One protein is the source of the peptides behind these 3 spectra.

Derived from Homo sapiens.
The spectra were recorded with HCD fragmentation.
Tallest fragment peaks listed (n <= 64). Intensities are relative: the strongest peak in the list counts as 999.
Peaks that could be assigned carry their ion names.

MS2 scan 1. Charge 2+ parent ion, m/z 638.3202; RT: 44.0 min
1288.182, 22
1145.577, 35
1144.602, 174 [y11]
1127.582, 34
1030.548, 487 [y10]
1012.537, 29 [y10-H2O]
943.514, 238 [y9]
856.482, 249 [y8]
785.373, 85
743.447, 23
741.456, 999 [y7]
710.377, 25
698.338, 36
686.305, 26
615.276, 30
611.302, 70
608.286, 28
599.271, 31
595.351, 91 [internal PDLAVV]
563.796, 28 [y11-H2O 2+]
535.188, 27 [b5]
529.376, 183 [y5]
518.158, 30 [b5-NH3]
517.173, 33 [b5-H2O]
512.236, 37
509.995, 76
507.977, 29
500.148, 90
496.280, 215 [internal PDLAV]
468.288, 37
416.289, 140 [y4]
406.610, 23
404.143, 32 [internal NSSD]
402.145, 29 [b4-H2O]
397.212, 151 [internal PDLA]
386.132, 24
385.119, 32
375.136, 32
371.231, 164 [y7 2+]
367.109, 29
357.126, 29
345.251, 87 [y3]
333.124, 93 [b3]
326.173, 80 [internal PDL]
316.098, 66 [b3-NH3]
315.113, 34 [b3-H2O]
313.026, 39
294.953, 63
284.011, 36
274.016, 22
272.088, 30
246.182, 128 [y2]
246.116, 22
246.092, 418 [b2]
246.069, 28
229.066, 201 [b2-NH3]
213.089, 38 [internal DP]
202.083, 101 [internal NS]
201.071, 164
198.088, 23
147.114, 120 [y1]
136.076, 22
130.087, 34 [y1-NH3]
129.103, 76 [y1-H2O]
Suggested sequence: MNSSDPDLAVVK
Reliability: 99%

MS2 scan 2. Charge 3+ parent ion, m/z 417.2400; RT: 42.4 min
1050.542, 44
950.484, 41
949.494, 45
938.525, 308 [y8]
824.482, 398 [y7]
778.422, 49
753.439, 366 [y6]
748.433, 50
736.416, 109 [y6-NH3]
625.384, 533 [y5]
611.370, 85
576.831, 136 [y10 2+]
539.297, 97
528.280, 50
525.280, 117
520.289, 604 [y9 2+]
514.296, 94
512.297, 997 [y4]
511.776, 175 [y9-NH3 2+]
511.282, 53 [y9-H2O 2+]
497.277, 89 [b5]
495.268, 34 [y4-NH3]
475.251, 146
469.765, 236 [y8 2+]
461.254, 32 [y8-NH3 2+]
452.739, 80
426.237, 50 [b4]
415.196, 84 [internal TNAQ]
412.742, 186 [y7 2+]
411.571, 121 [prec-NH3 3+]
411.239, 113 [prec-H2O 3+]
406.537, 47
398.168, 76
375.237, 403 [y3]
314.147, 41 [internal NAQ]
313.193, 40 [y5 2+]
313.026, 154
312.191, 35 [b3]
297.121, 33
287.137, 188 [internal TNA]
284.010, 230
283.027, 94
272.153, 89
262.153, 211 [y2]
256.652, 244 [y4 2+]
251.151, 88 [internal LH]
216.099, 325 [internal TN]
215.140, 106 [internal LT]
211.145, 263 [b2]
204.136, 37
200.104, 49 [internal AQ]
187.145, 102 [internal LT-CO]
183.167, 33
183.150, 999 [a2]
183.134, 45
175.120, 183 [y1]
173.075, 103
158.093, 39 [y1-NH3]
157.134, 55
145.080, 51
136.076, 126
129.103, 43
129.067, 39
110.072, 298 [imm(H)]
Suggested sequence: PLTNAQLHLSR
Reliability: 99%

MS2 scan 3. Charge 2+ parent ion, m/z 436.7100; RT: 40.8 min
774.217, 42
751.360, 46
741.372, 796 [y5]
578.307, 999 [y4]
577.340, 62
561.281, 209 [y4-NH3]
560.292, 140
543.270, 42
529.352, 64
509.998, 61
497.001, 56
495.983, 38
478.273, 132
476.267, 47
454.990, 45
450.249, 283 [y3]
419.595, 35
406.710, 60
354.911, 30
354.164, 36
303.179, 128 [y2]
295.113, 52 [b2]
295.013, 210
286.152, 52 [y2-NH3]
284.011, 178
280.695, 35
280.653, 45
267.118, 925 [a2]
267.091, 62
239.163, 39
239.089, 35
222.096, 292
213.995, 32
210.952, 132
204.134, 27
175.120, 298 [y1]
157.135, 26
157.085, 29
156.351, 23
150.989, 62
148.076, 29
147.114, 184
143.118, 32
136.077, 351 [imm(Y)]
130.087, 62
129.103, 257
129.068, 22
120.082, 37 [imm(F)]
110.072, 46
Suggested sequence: MYQFQR
Reliability: 99%

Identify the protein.
Rho GTPase-activating protein 26 (ARHGAP26, Q9UNA1).

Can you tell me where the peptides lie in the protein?
MYQFQR (466-471), PLTNAQLHLSR (575-585), MNSSDPDLAVVK (645-656).

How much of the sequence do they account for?
29 of 814 residues covered (4%).